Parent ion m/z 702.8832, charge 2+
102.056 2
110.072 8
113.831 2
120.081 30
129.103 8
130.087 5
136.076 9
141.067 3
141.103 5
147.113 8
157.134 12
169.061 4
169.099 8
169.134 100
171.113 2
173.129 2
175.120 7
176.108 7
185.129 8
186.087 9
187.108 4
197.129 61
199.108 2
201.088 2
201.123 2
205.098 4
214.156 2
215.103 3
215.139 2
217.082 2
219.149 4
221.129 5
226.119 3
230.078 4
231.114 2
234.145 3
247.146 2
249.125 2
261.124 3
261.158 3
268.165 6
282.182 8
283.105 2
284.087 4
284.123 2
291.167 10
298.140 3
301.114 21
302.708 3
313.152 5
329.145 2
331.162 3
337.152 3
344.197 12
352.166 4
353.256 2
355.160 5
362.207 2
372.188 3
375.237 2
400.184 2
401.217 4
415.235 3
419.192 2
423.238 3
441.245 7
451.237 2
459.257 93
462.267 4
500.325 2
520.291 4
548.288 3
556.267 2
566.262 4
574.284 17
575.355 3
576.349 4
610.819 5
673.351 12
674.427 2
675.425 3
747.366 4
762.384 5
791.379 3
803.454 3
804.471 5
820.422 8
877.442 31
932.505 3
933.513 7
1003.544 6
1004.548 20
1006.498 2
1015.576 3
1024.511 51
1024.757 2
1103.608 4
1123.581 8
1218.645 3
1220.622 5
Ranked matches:
  IAPVFGFVDPAGSK - 99%
Elemental formula: C67H101N15O18; Error: +4.9 ppm; Share of listed intensity explained: 70%; Protein match: Sperm-specific class P protein 9/11 (ssp-9, Q23058); Location: 45-58; Protein's organism: Caenorhabditis elegans; Measured neutral mass: 1403.752 Da; Order taken from the database: I1-A2
What each peak is:
imm F 120.081
y1-H2O 129.103
y1-NH3 130.087
int AP-CO 141.103
y1 147.113
a2 157.134
int AP 169.099
int PV-CO 169.134
b2 185.129
int VD-CO 187.108
int PV 197.129
int FG 205.098
int VD 215.103
int VF-CO 219.149
int PAG 226.119
y2 234.145
int VF 247.146
int APV 268.165
b3 282.182
int DPA 284.123
y3 291.167
int PAGS 313.152
y4-H2O 344.197
int FGF 352.166
y4 362.207
int PVFG 401.217
int APVF 415.235
int GFVD 419.192
y5-H2O 441.245
int VFGF 451.237
y5 459.257
int PVFGF 548.288
y6 574.284
y12^2 610.819
y7 673.351
y8 820.422
y9 877.442
y10-H2O 1006.498
y10 1024.511
y11 1123.581
y12 1220.622
Likely also present: ANDVAEEVLSSIR, 2+, precursor 701.87. Ions: y1 175.120, b2 186.087, b3 301.114, y3 375.237, b4 400.184, y4 462.267, y5 575.355, y8 932.505, y9 1003.544

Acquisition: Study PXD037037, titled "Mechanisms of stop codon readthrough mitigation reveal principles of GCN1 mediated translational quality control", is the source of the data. The study's record names Caenorhabditis elegans and Homo sapiens. enzyme=trypsin. Instrument used: Q Exactive HF. Fragmentation used: HCD.